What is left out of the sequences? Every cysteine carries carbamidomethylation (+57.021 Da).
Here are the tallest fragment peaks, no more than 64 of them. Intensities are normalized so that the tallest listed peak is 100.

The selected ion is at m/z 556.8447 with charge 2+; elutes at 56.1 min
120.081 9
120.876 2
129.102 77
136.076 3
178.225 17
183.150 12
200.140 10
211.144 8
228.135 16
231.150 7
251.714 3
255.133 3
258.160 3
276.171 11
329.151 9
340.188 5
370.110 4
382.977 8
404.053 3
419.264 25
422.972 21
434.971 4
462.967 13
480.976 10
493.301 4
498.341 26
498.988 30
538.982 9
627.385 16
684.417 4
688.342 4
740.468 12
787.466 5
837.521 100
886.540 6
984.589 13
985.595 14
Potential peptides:
1. KFPLEPIIR - confident
Modified residues: none
Calculated mass: 1111.6754 Da
Mass error: -0.5 ppm
Share of listed intensity explained: 48%
Bonds covered: 5 of 8
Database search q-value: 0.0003
Neutral mass: 1111.675 Da
Peak identities:
imm(F): 120.08
internal PL-CO: 183.15
internal PL: 211.14
b2-H2O: 258.16
b2: 276.17
internal PLE: 340.19
y7^2: 419.26
y4: 498.34
y5: 627.39
y6: 740.47
y7: 837.52
y8: 984.59
y8 isotope: 985.60

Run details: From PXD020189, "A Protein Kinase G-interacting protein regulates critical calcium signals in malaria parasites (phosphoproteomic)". Derived from Plasmodium berghei ANKA. Proteins separated by SDS-PAGE, 180-220 kDa band excised, in-gel trypsin digestion, TiO2 then Fe-NTA phosphopeptide enrichment; nanoLC C18 90 min gradient, Orbitrap Fusion Lumos DDA with HCD. Proteins were digested with trypsin. Instrument | Orbitrap Fusion Lumos.